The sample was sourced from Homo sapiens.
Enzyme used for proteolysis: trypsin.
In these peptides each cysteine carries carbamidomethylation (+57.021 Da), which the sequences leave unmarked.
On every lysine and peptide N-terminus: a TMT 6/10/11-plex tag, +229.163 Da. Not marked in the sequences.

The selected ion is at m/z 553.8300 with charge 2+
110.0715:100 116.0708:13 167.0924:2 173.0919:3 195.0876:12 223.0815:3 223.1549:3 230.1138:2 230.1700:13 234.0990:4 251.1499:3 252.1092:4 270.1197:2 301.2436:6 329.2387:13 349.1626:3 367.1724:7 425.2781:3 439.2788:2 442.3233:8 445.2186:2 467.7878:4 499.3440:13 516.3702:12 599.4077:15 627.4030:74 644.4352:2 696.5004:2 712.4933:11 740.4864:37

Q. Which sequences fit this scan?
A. VLGQLHGGP
P(correct): 99%

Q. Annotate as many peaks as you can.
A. 110.07 = H immonium, 116.07 = y1, 167.09 = int HG-CO, 173.09 = y2, 195.09 = int HG, 223.15 = int LH-CO, 230.11 = y3, 230.17 = intact tag, 251.15 = int LH, 252.11 = int HGG, 301.24 = a1, 329.24 = b1, 349.16 = y4-H2O, 367.17 = y4, 439.28 = b6++, 442.32 = b2, 467.79 = b7++, 499.34 = b3, 599.41 = a4, 627.40 = b4, 712.49 = a5, 740.49 = b5

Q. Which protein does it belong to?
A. Lysyl endopeptidase (Q7M135, Lysobacter enzymogenes), residues 205 to 213; it is shared, with other genes numbering 1.

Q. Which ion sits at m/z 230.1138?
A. That's y3 at m/z 230.1138, in other words the last 3 residues (GGP), charge 1+.

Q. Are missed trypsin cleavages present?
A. No.